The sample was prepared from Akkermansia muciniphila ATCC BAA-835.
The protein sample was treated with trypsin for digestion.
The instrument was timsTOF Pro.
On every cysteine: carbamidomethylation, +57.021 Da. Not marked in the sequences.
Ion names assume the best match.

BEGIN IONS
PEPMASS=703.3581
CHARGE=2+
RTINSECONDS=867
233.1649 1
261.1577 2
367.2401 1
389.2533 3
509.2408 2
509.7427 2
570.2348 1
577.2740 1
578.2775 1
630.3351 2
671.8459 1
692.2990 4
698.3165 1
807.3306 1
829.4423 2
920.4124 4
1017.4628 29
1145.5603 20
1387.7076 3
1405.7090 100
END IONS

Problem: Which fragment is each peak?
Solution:
m/z 577.2740: y4
m/z 692.2990: y5
m/z 807.3306: y6
m/z 920.4124: y7
m/z 1017.4628: y8
m/z 509.2408: y8++
m/z 1145.5603: y9
m/z 261.1577: b2
m/z 389.2533: b3
m/z 829.4423: b7
m/z 233.1649: a2
m/z 1405.7090: prec
m/z 570.2348: int PLDDE
m/z 509.7427: y8++ isotope

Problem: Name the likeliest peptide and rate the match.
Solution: FIKPLDDECIR, 99%

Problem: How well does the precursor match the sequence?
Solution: The m/z calculates to 703.3608, so the error is -3.9 ppm.

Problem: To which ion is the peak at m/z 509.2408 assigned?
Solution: The signal at m/z 509.2408 corresponds to y8++, namely the last 8 residues (PLDDECIR), charge 2+.